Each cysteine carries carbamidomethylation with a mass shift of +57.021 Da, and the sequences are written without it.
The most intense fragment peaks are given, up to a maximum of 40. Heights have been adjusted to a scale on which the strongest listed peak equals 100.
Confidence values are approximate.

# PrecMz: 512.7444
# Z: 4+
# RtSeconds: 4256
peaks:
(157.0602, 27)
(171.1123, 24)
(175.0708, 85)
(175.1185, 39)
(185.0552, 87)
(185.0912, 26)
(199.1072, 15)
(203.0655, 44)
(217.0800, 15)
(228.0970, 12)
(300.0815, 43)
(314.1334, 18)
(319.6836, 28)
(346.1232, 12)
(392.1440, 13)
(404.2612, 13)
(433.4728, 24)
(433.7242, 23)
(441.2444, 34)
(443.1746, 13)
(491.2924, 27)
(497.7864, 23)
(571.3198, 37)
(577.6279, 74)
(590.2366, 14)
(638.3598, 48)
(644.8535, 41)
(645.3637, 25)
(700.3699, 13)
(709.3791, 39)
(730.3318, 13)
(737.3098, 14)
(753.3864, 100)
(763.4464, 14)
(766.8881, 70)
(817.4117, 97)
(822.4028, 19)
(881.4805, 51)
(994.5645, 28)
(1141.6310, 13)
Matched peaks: 175.1185 (y1+), 404.2612 (y3+), 491.2924 (y4+), 638.3598 (y5+), 319.6836 (y5++), 753.3864 (y6+), 881.4805 (y7+), 441.2444 (y7++), 994.5645 (y8+), 497.7864 (y8++), 1141.6310 (y9+), 571.3198 (y9++), 644.8535 (y10++), 709.3791 (y11++), 766.8881 (y12++), 817.4117 (y13++), 577.6279 (y14+++), 433.4728 (y14++++), 203.0655 (b2+), 700.3699 (y11-H2O++), 185.0552 (b2-H2O+), 300.0815 (b3-H2O+), 175.0708 (a2+), 171.1123 (internal PT-CO), 199.1072 (internal PT), 217.0800 (internal TD), 314.1334 (internal DPT), 346.1232 (internal TDE), 392.1440 (internal DEF), 443.1746 (internal PTDE), 737.3098 (internal PTDEFF), 433.7242 (y14++++ iso1)
Assignment: N[Deamidated]SDPTDEFFLKDFSTKR
Estimated confidence: high, 99%
Next best: nothing close
Mods: deamidation on N1; Backbone bonds with an ion: 14 of 16; Protein's organism: Homo sapiens; Measured neutral mass: 2046.948 Da; Order not shown by the fragments: N1-S2, T15-K16

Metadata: Derived from Homo sapiens. Sample details: material: lung tissue; clinical group: lung adenocarcinoma tumor; method: nanoLC-MS/MS, Q Exactive Plus, data-dependent, label-free. Acquired with HCD fragmentation.